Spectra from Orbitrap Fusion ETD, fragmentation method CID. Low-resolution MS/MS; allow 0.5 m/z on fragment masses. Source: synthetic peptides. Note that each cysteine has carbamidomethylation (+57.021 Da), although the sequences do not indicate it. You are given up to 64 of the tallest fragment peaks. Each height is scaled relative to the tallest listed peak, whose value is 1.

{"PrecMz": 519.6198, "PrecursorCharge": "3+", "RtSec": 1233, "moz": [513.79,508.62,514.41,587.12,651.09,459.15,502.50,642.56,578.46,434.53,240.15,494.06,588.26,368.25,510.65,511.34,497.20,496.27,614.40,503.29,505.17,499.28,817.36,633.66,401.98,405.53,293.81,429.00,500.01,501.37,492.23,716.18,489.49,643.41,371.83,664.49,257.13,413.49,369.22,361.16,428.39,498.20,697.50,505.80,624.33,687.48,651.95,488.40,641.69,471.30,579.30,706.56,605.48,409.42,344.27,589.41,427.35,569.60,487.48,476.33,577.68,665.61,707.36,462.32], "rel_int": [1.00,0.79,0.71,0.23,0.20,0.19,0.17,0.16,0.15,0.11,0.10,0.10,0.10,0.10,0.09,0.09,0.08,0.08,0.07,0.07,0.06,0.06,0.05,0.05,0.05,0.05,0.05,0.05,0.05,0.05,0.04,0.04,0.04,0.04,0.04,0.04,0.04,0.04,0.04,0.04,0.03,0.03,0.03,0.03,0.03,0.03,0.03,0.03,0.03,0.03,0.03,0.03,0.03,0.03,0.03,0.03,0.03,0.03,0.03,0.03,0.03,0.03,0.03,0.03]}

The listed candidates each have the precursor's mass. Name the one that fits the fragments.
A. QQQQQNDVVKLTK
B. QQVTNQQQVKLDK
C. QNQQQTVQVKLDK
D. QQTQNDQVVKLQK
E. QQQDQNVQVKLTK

Answer: A (QQQQQNDVVKLTK).

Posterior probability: 0.99
Annotated peaks:
- y3 +LTK, 361.16
- y4 +K, 489.49
- y6 +VV, 687.48
- y8 2+ +ND, 459.15
- y10 2+ +QQ, 587.12
- y11 2+ +Q, 651.09
- y11 3+, 434.53
- b2 +QQ, 257.13
- b2-NH3, 240.15
- b3-NH3, 368.25
- precursor-H2O 3+, 513.79